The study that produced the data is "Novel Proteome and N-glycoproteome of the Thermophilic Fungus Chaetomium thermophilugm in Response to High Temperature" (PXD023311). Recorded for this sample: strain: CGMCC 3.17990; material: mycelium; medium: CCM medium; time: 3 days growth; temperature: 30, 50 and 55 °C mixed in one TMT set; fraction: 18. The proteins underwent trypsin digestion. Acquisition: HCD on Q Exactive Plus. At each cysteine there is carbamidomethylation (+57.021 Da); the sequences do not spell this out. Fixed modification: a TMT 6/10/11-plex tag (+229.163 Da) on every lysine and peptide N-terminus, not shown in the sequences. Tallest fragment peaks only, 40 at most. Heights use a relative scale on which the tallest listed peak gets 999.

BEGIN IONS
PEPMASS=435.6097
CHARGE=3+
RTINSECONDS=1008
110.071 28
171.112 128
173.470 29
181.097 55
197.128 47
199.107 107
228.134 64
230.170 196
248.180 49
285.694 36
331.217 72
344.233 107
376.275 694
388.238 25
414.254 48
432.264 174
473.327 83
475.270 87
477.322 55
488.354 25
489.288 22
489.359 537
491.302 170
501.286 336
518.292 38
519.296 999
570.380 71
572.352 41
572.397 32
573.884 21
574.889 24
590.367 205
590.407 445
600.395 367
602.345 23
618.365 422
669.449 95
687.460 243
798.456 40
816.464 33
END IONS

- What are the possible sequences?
  TTSVPTIK
Probability correct: 99%

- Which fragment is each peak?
  519.296 -> b3, 376.275 -> y1, 489.359 -> y2, 590.407 -> y3, 618.365 -> b4, 501.286 -> b3-H2O, 687.460 -> y4, 590.367 -> a4, 230.170 -> intact tag, 432.264 -> b2, 491.302 -> a3, 171.112 -> internal PT-CO, 199.107 -> internal PT, 344.233 -> y4 2+, 669.449 -> y4-H2O, 331.217 -> b1, 181.097 -> internal PT-H2O, 414.254 -> b2-H2O, 197.128 -> internal VP, 798.456 -> b6-H2O, 816.464 -> b6, 572.397 -> y3-H2O

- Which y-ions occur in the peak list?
  y1, y2, y3 and y4.

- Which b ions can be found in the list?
  b1, b2, b3, b4 and b6.